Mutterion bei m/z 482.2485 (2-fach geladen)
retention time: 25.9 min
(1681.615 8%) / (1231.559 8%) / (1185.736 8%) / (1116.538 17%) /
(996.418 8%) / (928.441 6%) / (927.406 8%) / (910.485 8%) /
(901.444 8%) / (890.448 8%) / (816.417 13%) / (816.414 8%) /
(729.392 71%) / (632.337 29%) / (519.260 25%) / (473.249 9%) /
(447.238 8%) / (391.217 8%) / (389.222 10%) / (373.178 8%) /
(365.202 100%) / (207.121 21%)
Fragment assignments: {"519.260": "y4", "632.337": "y5 +I", "729.392": "y6 +P", "365.202": "y6++", "816.417": "y7 +S", "373.178": "y3-H2O", "473.249": "precursor-H2O++"}
Top candidate: FSPIQESR
Probability correct: 99%
Lower-ranked matches: none close
Modified residues: none; Molecular formula: C42H66N12O14; Theoretical neutral mass: 962.4821 Da; Precursor mass error: +0.3 ppm; Matched intensity: 63%; Cleavages seen: 4 of 7; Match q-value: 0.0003; From protein: Protein piccolo (Pclo, Q9QYX7); Position in protein: 4131-4138; Organism: Mus musculus; Order not fixed by the main ion series: Q5-R8

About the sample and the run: The sample under study is from Mus musculus. The study sets up a method to isolate brain capillaries from a single mouse brain for proteomic analysis of the blood-brain barrier. This deposit holds the adult mouse data: brain capillary fractions and whole brain lysates, later compared with neonatal capillary fractions. Sample conditions: time: adult. The proteins were cleaved with trypsin. Acquisition instrument: TripleTOF 5600.